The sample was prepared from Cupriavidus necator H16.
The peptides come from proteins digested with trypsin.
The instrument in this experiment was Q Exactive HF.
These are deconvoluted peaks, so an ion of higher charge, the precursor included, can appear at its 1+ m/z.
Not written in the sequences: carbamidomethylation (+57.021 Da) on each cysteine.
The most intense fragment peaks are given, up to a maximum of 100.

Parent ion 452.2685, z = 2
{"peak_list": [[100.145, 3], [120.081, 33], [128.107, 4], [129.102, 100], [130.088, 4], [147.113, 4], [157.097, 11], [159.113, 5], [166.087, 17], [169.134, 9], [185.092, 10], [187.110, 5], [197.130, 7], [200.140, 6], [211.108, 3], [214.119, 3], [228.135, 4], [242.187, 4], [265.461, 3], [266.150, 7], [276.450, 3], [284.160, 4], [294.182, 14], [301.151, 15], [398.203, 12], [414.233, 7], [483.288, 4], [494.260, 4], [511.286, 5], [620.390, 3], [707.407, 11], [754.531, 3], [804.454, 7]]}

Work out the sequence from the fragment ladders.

For precursor m/z 452.2685 and charge 2+: neutral mass 902.522 Da.

y ladder as read from the C-terminus, with water plus a proton (19.018) as the base:
y1 166.087: +147.069 = F
y2 294.182: +128.095 = K
y? 707.407: +413.225 = a gap, not read here
y? 804.454: +97.047 = P
Gap from the last y ion to MH+: 99.08 = V

b ladder from the N-terminus, baseline proton = 1.007:
b2 197.130: +196.123 = a gap that could be P + V
b3 284.160: +87.030 = S

Given the precursor mass, the b ion at 284.160 and the y ion at 294.182 break bonds that are 326.19 apart: a gap, not read here

Reading, N- to C-terminus: VPS(326.19 Da)KF (unresolved stretches are given as masses).

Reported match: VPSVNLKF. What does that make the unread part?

- VNL: calculated 326.195, observed 326.19
Peptide mass: 902.523 Da (calculated).

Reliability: 95%
Explained peaks: imm F at 120.08, y1 at 166.09, a2 at 169.13, b2 at 197.13, b3-18 at 266.15, b3 at 284.16, y2 at 294.18, int. SVN at 301.15, int. PSVN at 398.20, int. SVNL at 414.23, int. PSVNL at 511.29, y6 at 707.41, y7 at 804.45